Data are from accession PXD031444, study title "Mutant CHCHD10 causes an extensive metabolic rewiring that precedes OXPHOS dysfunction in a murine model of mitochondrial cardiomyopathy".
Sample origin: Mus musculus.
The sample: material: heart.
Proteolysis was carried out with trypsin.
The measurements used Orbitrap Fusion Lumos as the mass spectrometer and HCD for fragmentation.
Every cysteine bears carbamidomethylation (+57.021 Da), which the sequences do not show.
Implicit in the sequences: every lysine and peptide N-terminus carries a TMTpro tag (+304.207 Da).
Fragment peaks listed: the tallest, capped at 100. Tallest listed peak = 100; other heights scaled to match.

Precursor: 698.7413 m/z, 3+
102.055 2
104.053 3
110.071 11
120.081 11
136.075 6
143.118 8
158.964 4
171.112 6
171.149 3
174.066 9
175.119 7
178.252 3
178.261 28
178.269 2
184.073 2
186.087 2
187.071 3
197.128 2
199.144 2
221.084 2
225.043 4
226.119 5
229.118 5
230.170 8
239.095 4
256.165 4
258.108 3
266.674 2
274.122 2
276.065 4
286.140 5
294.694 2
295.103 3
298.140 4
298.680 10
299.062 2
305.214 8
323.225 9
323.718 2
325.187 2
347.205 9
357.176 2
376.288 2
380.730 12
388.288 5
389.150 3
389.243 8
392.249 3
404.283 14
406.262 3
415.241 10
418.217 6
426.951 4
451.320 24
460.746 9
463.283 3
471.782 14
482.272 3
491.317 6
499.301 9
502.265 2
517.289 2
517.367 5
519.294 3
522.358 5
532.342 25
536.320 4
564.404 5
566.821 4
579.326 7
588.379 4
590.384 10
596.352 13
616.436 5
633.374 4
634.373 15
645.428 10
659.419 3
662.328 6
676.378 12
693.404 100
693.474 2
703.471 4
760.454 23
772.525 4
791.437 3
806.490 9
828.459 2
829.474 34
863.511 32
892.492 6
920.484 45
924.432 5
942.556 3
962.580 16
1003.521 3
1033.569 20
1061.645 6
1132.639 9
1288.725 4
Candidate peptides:
#1 VQLDCIVVGIPPPQVR [0.99]
PTMs: only the fixed ones
Chemical formula: C88[13C]7H161N23[15N]2O25S
Theoretical neutral mass: 2093.1992 Da
Mass error: +1.4 ppm
Source protein: Myopalladin (Mypn, Q5DTJ9)
Taxon: Mus musculus
Precursor neutral mass: 2093.202 Da
Residues the ladder does not order: P13-V15
Ion assignments: 143.118: int GI-CO; 171.112: int GI; 171.149: int VV-CO; 175.119: y1; 199.144: int VV; 226.119: int PQ; 229.118: int LD; 256.165: int VVG; 274.122: int CI; 276.065: int DC; 298.680: y5++; 305.214: whole tag; 325.187: int PQV; 347.205: y6++; 357.176: int QLD; 376.288: a1; 389.150: int LDC; 404.283: b1; 482.272: y4-NH3; 499.301: y4; 519.294: int PPPQV; 532.342: b2; 579.326: y5-NH3; 596.352: y5; 645.428: b3; 676.378: y6-NH3; 693.404: y6; 760.454: b4; 806.490: y7; 863.511: y8; 892.492: a5; 920.484: b5; 962.580: y9; 1033.569: b6; 1061.645: y10; 1132.639: b7; 1288.725: b9